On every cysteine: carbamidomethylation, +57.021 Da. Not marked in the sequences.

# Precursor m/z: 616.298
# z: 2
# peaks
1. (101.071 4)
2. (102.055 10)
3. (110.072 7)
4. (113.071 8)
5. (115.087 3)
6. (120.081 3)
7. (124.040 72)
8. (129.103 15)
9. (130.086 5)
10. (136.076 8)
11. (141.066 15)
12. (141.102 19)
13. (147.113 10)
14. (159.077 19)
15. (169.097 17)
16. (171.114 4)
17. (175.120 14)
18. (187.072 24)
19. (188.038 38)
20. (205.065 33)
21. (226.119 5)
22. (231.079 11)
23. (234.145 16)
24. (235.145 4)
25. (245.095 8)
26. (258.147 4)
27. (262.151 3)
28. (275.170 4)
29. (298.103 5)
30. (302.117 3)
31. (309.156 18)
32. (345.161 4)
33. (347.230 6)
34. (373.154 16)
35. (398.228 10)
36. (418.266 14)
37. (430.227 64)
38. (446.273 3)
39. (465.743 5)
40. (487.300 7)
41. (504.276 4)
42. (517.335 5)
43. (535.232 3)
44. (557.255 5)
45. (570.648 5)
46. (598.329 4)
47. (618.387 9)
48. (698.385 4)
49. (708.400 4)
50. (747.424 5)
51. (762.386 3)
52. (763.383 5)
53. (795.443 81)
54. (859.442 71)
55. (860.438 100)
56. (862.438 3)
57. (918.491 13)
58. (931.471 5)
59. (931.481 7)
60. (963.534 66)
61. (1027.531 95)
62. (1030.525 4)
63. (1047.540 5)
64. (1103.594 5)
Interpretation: GM(+15.99)PAPM(+15.99)QGAALR
Match confidence: very high
Chemical formula: C50H86N16O16S2; Calculated monoisotopic mass: 1230.5849 Da; Share of listed intensity explained: 49%; Backbone bonds with an ion: 6 of 11; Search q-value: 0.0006; From protein: Sodium stibogluconate resistance protein (Tb07.27E10.660, Q57ZF5)
Interpreted peaks:
mz,ion
101.071,imm Q
141.066,b2-CH4SO
175.120,y1
205.065,b2
302.117,b3
309.156,b4-CH4SO
345.161,a4
373.154,b4
398.228,y8-CH4SO++
430.227,y8++
465.743,y9++
487.300,y5
598.329,y6-NH3
762.386,y7
795.443,y8-CH4SO
859.442,y8
963.534,y10-CH4SO
1027.531,y10

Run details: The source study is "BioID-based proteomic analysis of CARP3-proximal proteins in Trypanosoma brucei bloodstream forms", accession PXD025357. The sample under study is from Trypanosoma brucei. Digestion: trypsin. The instrument in this experiment was Q Exactive. The software merged each recognised isotope cluster into one peak at charge 1.